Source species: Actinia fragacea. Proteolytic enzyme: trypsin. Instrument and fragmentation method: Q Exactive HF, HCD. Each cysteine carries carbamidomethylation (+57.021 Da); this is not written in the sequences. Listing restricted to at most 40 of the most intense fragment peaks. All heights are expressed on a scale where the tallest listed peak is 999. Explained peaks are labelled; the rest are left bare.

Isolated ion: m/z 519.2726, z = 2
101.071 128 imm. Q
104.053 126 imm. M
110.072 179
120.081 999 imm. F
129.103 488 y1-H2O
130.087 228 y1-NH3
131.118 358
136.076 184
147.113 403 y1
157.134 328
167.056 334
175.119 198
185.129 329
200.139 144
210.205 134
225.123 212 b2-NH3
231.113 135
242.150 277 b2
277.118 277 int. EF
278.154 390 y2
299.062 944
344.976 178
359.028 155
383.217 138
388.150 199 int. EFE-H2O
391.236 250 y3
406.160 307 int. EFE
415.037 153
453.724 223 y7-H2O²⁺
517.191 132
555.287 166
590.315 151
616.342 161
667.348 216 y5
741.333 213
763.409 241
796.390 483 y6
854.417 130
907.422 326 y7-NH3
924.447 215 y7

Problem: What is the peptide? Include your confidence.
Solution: IQEFEIMK (99%)

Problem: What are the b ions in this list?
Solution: b2.